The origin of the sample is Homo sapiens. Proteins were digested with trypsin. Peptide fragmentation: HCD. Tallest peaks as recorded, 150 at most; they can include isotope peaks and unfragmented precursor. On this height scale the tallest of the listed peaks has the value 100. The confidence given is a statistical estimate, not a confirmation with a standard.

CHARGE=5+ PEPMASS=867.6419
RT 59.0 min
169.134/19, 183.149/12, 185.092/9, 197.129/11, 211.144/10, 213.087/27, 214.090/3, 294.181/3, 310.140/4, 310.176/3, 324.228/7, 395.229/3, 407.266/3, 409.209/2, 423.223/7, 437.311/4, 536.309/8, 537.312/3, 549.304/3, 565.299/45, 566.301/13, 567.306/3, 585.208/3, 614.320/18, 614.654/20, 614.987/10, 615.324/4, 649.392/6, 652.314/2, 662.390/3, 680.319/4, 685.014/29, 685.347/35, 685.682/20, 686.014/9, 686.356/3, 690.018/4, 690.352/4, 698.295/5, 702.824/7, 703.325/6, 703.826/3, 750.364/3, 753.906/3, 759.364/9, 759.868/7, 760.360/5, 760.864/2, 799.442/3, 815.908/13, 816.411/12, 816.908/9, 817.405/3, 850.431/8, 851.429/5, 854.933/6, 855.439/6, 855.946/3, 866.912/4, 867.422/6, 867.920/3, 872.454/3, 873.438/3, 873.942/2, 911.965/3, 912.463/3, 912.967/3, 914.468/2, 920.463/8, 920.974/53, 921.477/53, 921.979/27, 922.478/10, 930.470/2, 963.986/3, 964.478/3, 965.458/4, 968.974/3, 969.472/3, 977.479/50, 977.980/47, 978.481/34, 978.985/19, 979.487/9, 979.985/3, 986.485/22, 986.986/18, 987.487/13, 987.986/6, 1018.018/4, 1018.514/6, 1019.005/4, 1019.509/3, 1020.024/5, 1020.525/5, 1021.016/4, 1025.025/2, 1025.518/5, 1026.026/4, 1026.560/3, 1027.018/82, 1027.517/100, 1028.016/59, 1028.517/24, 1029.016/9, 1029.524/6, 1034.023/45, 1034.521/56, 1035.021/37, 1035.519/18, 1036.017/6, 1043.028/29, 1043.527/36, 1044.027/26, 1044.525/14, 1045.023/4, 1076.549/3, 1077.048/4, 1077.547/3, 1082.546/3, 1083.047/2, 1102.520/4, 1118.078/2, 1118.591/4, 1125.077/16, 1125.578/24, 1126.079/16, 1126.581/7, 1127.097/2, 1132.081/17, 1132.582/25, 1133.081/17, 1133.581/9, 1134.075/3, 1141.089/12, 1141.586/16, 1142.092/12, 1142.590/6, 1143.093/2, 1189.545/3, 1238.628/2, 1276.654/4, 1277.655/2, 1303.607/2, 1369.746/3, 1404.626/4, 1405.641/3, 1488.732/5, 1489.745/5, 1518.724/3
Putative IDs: {"EPILNIHDLTQIHSDMNLPVPDPILLTNSHDGLDGPTYK at M+1": 0.90}
Molecular formula: C192H302N50O62S
Calculated monoisotopic mass: 4332.1736 Da
Share of listed intensity explained: 90%
Bonds covered: 18 of 38
Taxon: Homo sapiens
Residues the ladder does not order: E1-M16, P21-D22, G32-L33, G35-T37, Y38-K39
Fragment matches: 1027.517 (y19++ isotope), 1027.018 (y19++), 1028.016 (y19++ 2nd isotope), 1034.521 (b18-H2O++ isotope), 921.477 (y17++ isotope), 920.974 (y17++), 977.479 (b17-H2O++), 977.980 (b17-H2O++ isotope), 1034.023 (b18-H2O++), 565.299 (y5+), 1035.021 (b18-H2O++ 2nd isotope), 1043.527 (b18++ isotope), 685.347 (y19+++ isotope), 978.481 (b17-H2O++ 2nd isotope), 685.014 (y19+++), 1043.028 (b18++), 213.087 (int(PD)), 921.979 (y17++ 2nd isotope), 1044.027 (b18++ 2nd isotope), 1132.582 (b20-H2O++ isotope), 1125.578 (y21++ isotope), 1028.517 (y19++ 3rd isotope), 986.485 (b17++), 614.654 (y17+++ isotope), 685.682 (y19+++ 2nd isotope), 169.134 (int(PV-CO)), 978.985 (b17-H2O++ 3rd isotope), 986.986 (b17++ isotope), 614.320 (y17+++), 1035.519 (b18-H2O++ 3rd isotope), 1132.081 (b20-H2O++), 1133.081 (b20-H2O++ 2nd isotope), 1126.079 (y21++ 2nd isotope), 1125.077 (y21++), 1141.586 (b20++ isotope), 1044.525 (b18++ 3rd isotope), 815.908 (y15++), 987.487 (b17++ 2nd isotope), 566.301 (y5+ isotope), 1141.089 (b20++), 816.411 (y15++ isotope), 1142.092 (b20++ 2nd isotope), 183.149 (int(PI-CO)), 197.129 (int(PV)), 614.987 (y17+++ 2nd isotope), 922.478 (y17++ 3rd isotope), 211.144 (int(PI)), 185.092 (int(PD-CO)), 686.014 (y19+++ 3rd isotope), 816.908 (y15++ 2nd isotope), 759.364 (y14++), 1133.581 (b20-H2O++ 3rd isotope), 850.431 (y8+), 536.309 (int(PDPIL)), 920.463 (b16-H2O++), 759.868 (y14++ isotope), 324.228 (int(PIL)), 702.824 (y13++), 423.223 (int(PDPI)), 1126.581 (y21++ 3rd isotope), 854.933 (b15-H2O++), 1142.590 (b20++ 3rd isotope), 649.392 (int(PDPILL)), 1018.514 (y19-NH3++), 987.986 (b17++ 3rd isotope), 703.325 (y13++ isotope), 855.439 (b15-H2O++ isotope), 851.429 (y8+ isotope), 965.458 (y9+), 1077.048 (y20++ isotope), 615.324 (y17+++ 3rd isotope), 1018.018 (y19-H2O++), 680.319 (y6+), 1102.520 (y10+), 437.311 (int(PILL)), 1404.626 (y13+), 310.140 (int(PDP)), 1405.641 (y13+ isotope), 703.826 (y13++ 2nd isotope), 1076.549 (y20++), 911.965 (y17-H2O++), 567.306 (y5+ 2nd isotope), 912.463 (y17-H2O++ isotope), 294.181 (int(PVP)), 407.266 (int(LPVP)), 855.946 (b15-H2O++ 2nd isotope), 1369.746 (b12-H2O+), 912.967 (y17-H2O++ 2nd isotope), 1189.545 (y11+), 310.176 (y2+), 214.090 (int(PD) isotope), 1082.546 (b19-H2O++), 872.454 (y16++), 1077.547 (y20++ 2nd isotope), 537.312 (int(PDPIL) isotope), 750.364 (y14-H2O++), 662.390 (b6-H2O+), 549.304 (b5-H2O+), 799.442 (b7-H2O+), 817.405 (y15++ 3rd isotope), 753.906 (b13-H2O++), 1083.047 (b19-H2O++ isotope), 1303.607 (y12+), 914.468 (b8-H2O+), 409.209 (int(PVPD)), 1238.628 (y23++)